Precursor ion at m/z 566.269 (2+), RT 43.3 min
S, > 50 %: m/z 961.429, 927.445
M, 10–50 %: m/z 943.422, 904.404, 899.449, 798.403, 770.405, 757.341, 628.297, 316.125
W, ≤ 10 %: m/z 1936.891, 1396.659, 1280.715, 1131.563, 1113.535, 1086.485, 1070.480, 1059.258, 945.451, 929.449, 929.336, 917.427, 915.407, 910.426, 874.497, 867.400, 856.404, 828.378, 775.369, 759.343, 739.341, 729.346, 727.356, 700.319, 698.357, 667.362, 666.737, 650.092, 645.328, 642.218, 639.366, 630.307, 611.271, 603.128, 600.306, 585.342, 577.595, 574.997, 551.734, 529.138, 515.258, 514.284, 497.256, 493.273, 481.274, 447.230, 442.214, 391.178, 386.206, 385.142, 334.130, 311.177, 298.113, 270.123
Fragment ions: {"904.40": "y6", "961.43": "y7", "667.36": "b6", "798.40": "b7", "927.45": "b8", "316.13": "y2-H2O", "943.42": "y7-H2O", "910.43": "b8-NH3", "639.37": "a6", "770.41": "a7", "899.45": "a8", "311.18": "int GPR", "497.26": "int GPRW", "700.32": "int PRWME"}
Possible identities: {"AVGPRWMEW": 0.99}
Modified residues: none
Formula: C53H74N14O12S
Calculated mass: 1130.5331 Da
Intensity explained: 65%
Backbone bonds with an ion: 5 of 8
Protein's organism: Homo sapiens
Neutral mass: 1130.523 Da
Order not fixed by the main ion series: A1-V2, P4-W6

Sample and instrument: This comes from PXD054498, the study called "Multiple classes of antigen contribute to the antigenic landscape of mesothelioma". The sample analysed here came from Homo sapiens. The sample: material: pleural effusion cells; clinical group: epithelioid malignant pleural mesothelioma; extract: HLA class I peptides (W6/32 immunoprecipitation). Undigested sample; no protease applied. The mass spectrometer used for acquisition was Bruker Daltonics timsTOF series.